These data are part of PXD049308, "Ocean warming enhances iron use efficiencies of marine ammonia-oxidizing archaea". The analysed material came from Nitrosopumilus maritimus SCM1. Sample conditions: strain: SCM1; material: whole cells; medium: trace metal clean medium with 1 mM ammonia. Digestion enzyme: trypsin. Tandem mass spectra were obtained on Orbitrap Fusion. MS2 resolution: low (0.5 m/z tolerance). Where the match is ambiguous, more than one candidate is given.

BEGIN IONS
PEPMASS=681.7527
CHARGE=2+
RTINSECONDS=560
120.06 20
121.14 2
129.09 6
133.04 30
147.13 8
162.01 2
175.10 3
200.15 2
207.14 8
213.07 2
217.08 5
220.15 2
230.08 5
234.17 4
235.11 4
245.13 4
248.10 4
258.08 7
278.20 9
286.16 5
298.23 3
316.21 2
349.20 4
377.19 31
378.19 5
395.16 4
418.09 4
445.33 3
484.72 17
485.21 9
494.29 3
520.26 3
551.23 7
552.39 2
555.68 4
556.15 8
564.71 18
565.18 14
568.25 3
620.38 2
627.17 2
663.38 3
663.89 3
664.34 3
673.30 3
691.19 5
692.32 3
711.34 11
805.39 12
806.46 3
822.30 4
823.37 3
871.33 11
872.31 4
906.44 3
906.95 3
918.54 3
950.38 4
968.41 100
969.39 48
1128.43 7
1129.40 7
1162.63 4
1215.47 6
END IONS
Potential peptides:
1. FSC(cam)PC(cam)C(cam)GSEMK - 0.99
Modified residues: carbamidomethylation on C3, carbamidomethylation on C5 and carbamidomethylation on C6
Calculated mass: 1361.4873 Da
Mass error: +2.6 ppm
Share of listed intensity explained: 59%
Protein: Uncharacterized protein (Nmar_1194, A9A5T5)
Position in protein: 140-150
Residues the ladder does not order: S8-E9
Assigned peaks:
147.13  y1
278.20  y2
494.29  y4
551.23  y5
711.34  y6
871.33  y7
968.41  y8
484.72  y8++
1128.43  y9
564.71  y9++
1215.47  y10
235.11  b2
395.16  b3
129.09  y1-H2O
950.38  y8-H2O
217.08  b2-H2O
377.19  b3-H2O
207.14  a2
552.39  y5 13C
872.31  y7 13C
969.39  y8 13C